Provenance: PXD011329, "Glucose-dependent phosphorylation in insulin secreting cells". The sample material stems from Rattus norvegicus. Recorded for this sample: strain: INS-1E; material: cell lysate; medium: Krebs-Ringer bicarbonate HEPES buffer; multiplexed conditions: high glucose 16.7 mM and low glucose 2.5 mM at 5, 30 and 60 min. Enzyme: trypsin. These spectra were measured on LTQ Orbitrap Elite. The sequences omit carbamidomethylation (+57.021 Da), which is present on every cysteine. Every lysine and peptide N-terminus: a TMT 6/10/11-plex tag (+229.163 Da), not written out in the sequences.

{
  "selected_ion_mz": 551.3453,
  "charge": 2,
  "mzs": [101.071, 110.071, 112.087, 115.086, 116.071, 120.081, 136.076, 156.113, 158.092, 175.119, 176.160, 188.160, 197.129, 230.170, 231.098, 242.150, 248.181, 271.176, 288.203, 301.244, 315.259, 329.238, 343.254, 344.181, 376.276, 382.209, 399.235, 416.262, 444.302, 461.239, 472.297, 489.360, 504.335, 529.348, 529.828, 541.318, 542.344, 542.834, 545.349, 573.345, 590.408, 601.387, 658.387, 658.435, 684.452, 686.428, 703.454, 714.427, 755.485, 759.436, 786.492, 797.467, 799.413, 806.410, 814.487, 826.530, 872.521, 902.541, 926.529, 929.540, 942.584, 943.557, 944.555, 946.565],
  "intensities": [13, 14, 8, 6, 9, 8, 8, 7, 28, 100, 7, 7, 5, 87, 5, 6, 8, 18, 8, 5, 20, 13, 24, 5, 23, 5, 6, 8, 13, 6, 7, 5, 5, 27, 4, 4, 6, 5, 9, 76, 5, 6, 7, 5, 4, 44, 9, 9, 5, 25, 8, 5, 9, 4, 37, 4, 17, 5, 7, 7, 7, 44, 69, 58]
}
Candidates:
1. LTELQLR (confidence 0.99)
PTMs: only the fixed ones; Chemical formula: C46[13C]4H89N12[15N]O14; Explained intensity: 59%; Order not fixed by the main ion series: none
Fragment assignments: {"101.071": "immonium Q", "112.087": "immonium R-NH3", "158.092": "y1-NH3", "175.119": "y1", "230.170": "cleaved tag", "231.098": "int. TE", "242.150": "int. LQ", "271.176": "y2-NH3", "288.203": "y2", "315.259": "a1", "343.254": "b1", "344.181": "int. TEL", "399.235": "y3-NH3", "416.262": "y3", "444.302": "b2", "529.348": "y4", "542.344": "precursor-H2O 2+", "542.834": "precursor-NH3 2+", "545.349": "a3", "573.345": "b3", "658.387": "y5", "658.435": "a4", "686.428": "b4", "759.436": "y6", "786.492": "a5", "797.467": "b5-NH3", "814.487": "b5"}